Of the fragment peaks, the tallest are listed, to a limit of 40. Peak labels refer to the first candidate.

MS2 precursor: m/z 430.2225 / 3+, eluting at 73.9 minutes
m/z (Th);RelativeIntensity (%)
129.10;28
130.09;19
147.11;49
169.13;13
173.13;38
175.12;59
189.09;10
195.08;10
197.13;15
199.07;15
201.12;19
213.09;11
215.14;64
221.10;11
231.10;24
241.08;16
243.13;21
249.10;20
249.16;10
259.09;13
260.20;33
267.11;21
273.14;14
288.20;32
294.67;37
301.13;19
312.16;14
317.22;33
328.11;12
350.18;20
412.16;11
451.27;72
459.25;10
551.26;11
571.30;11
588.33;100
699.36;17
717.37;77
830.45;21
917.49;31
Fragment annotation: y1 +R = 175.12, y2 +L = 288.20, y3 +Y = 451.27, y4 +H = 588.33, y4 2+ = 294.67, y5 +E = 717.37, y6 +L = 830.45, y7 +S = 917.49, y7 2+ = 459.25, b2 +LE = 243.13, y4-NH3 = 571.30, y5-H2O = 699.36, y5-H2O 2+ = 350.18, a2 = 215.14, int SL-CO = 173.13, int SL = 201.12, int EE-CO = 231.10, int EE-H2O = 241.08, int EH-H2O = 249.10, int EE = 259.09, int EH = 267.11, int HY-CO = 273.14, int HY = 301.13
Top hit: LEESLEHYLR (high)
Chemical formula: C57H89N15O19; Error: -0.2 ppm; Bonds covered: 8 of 9; Organism: Fusobacterium nucleatum; Measured neutral mass: 1287.646 Da; Order taken from the database: L1-E2

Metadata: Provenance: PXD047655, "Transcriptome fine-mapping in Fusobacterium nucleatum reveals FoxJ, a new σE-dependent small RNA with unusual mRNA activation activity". The sample material stems from Fusobacterium nucleatum subsp. nucleatum ATCC 23726. Conditions of this sample: strain: ATCC 23726; material: cells; genome: NZ_CP028109.1. Protease: trypsin. MS2 spectra: HCD, acquired on Orbitrap Fusion.